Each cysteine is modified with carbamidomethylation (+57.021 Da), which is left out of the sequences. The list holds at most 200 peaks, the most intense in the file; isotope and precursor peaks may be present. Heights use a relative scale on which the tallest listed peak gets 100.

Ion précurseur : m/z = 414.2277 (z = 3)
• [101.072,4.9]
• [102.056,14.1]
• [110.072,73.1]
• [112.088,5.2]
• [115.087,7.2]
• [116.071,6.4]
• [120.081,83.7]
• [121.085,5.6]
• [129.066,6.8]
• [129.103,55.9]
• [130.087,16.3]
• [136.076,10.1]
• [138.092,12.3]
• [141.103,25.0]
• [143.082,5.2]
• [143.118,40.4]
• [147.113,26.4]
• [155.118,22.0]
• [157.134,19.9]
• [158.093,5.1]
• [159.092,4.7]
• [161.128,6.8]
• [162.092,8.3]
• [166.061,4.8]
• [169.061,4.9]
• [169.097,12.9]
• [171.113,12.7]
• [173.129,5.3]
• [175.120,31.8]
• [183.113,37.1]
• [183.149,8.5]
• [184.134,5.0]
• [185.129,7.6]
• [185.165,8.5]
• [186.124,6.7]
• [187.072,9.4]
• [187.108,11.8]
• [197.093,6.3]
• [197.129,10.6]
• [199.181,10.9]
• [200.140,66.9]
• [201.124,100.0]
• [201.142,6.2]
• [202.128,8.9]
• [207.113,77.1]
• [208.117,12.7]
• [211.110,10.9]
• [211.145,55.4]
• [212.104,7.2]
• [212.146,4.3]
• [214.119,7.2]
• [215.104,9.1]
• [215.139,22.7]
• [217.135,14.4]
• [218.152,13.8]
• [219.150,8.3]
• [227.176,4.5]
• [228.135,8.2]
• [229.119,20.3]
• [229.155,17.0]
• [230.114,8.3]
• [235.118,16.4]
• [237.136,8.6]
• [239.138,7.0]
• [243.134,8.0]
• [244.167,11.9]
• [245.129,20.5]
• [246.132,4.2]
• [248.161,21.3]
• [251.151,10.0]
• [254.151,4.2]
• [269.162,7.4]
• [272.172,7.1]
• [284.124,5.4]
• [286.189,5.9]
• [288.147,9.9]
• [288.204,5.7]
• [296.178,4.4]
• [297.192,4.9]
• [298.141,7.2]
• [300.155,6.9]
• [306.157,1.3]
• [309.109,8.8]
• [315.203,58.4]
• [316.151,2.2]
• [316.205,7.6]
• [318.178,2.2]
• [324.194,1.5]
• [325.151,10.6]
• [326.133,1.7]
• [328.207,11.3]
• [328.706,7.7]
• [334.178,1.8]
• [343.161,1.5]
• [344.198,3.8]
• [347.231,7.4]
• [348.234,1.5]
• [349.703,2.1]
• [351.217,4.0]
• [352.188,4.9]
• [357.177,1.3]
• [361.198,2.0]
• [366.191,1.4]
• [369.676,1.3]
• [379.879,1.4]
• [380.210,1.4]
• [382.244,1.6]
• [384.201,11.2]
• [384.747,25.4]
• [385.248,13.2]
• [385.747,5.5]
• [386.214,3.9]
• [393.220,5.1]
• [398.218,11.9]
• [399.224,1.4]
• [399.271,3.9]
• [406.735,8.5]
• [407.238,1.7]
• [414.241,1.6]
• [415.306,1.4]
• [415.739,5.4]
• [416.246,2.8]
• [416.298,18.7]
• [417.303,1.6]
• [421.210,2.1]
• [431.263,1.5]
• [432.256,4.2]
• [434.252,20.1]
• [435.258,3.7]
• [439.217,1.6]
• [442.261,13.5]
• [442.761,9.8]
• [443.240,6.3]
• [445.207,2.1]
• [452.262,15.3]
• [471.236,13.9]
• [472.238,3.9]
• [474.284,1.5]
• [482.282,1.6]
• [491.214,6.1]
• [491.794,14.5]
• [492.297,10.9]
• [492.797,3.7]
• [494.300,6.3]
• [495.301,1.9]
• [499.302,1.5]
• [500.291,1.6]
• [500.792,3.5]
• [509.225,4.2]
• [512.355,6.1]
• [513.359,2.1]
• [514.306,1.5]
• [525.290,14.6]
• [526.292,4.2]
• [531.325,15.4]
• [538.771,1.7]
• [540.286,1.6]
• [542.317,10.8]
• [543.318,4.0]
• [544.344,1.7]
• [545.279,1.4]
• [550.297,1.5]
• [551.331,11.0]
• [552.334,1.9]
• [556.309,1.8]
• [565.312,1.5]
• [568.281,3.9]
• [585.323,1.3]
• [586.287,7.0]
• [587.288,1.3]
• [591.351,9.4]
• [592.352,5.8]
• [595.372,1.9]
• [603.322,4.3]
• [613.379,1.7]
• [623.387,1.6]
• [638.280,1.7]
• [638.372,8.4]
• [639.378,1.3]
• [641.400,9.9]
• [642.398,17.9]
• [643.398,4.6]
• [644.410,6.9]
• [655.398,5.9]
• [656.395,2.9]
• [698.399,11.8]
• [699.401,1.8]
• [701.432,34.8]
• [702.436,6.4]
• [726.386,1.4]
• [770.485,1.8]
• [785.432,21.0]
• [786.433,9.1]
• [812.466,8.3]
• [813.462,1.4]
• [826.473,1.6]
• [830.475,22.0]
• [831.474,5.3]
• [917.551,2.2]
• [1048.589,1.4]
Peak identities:
imm H 110.072
imm F 120.081
imm F isotope 121.085
y1-H2O 129.103
y1-NH3 130.087
y1 147.113
a2 200.140
y2-NH3 201.124
a2 isotope 201.142
y2-NH3 isotope 202.128
b2-NH3 211.110
y2 218.152
b2 228.135
y3-H2O 297.192
DLS-H2O internal 298.141
HPA internal 306.157
y3 315.203
DLS internal 316.151
y3 isotope 316.205
b3-H2O 325.151
b3-NH3 326.133
SFV internal 334.178
b3 343.161
y6++ 349.703
FVH internal 384.201
y7++ 393.220
y4-H2O 434.252
y4-H2O isotope 435.258
b4-NH3 439.217
y4 452.262
SFVH internal 471.236
SFVH internal isotope 472.238
y5 551.331
y5 isotope 552.334
y6 698.399
y6 isotope 699.401
y7 785.432
y7 isotope 786.433
What it could be: {"NLDLSFVHPAK": "near certain"}
Modifications: none
Chemical formula: C57H89N15O16
Monoisotopic mass: 1239.6612 Da
Error: +0.1 ppm
Share of listed intensity explained: 34%
Backbone bonds with an ion: 9 of 10
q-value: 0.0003
Protein's organism: Neurospora crassa
Precursor neutral mass: 1239.661 Da
Order taken from the database: N1-L2

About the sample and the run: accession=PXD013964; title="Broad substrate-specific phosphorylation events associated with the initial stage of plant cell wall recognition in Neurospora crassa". Sample origin: Neurospora crassa. Conditions of this sample: strain: FGSC 2489; genotype: wild type; medium: Vogel's salts, pre-grown on 2% sucrose; treatment: cellobiose; dose: 0.5%; time: 2 minute. For digestion, trypsin was used. Instrument of acquisition: Q Exactive.